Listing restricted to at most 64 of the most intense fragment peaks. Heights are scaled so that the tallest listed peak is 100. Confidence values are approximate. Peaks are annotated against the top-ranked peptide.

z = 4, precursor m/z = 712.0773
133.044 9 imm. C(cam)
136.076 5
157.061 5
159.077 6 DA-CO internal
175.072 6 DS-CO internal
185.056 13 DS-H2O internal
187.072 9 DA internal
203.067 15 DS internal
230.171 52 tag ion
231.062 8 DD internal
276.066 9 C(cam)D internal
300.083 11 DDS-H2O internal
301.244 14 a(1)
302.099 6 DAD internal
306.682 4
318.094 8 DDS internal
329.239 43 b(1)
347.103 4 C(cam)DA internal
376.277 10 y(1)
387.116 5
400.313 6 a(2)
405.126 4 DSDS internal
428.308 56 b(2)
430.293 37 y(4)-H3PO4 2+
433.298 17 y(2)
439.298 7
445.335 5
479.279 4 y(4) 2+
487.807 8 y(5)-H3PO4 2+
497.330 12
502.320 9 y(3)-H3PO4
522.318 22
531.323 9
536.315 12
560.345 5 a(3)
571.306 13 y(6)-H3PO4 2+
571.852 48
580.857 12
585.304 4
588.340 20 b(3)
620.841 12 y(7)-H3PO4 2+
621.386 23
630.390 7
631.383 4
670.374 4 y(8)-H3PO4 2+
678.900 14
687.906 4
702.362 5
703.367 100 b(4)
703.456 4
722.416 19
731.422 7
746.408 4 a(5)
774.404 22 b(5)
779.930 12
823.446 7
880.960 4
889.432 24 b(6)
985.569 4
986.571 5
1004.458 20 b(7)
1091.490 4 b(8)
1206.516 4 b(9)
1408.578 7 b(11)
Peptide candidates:
#1 (tmt)-VVC(cam)DADDSDSDVVS(ph)DK(tmt)S(ph)GK(tmt)	0.60
#2 (tmt)-VVC(cam)DADDSDS(ph)DVVSDK(tmt)S(ph)GK(tmt)	0.30
#3 (tmt)-VVC(cam)DADDS(ph)DSDVVSDK(tmt)S(ph)GK(tmt)	0.10
The peaks do not settle the modification site.
Protein match: Protein IWS1 homolog (Iws1, Q8C1D8)
Precursor neutral mass: 2844.280 Da

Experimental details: Material from Mus musculus was analysed. Experimental condition: strain: C57BL/6J; material: pancreatic islets.